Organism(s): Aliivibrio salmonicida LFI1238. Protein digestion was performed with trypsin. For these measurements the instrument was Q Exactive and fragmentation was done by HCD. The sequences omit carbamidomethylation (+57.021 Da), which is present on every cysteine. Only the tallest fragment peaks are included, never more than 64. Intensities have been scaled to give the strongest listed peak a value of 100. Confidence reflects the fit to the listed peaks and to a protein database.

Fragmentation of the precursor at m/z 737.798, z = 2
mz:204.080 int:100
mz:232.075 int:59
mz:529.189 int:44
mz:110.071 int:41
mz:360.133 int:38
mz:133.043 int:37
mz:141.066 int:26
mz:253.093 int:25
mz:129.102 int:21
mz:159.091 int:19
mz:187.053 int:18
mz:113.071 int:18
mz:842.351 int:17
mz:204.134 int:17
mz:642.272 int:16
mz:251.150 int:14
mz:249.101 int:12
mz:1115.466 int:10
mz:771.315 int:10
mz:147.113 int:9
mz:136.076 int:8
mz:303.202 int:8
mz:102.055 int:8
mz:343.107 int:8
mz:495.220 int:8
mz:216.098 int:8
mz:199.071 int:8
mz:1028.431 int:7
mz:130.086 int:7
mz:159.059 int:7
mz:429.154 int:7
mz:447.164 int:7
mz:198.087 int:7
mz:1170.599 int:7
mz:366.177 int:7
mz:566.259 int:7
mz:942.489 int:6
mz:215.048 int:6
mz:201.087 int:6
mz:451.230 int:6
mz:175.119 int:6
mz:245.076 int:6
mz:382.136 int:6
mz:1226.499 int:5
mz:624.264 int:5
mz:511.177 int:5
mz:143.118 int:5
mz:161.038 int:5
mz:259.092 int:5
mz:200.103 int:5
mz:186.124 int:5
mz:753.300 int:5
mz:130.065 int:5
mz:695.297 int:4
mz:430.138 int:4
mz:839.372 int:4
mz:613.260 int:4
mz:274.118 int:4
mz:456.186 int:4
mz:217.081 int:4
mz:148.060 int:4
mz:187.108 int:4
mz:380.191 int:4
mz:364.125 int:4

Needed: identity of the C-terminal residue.
Glutamate, E.

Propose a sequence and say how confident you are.
CAQSWAELHDEE
How sure: very high

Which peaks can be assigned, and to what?
148.06 = y1, 529.19 = y4, 642.27 = y5, 771.32 = y6, 842.35 = y7, 1028.43 = y8, 1115.47 = y9, 232.08 = b2, 360.13 = b3, 447.16 = b4, 259.09 = y2-H2O, 511.18 = y4-H2O, 624.26 = y5-H2O, 753.30 = y6-H2O, 1226.50 = y10-NH3, 613.26 = y10-H2O++, 343.11 = b3-NH3, 429.15 = b4-H2O, 430.14 = b4-NH3, 133.04 = a1, 204.08 = a2, 198.09 = internal-QS-H2O, 200.10 = internal-AQ, 201.09 = internal-AE, 216.10 = internal-QS, 217.08 = internal-DE-CO, 245.08 = internal-DE, 251.15 = internal-LH, 253.09 = internal-HD, 274.12 = internal-SW, 364.13 = internal-HDE-H2O, 366.18 = internal-LHD, 380.19 = internal-ELH, 382.14 = internal-HDE, 451.23 = internal-AELH, 495.22 = internal-ELHD, 102.06 = imm E, 110.07 = imm H, 159.09 = imm W

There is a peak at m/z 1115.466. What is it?
The peak at m/z 1115.466 comes from y9, that is, the last 9 residues (SWAELHDEE), charge 1+.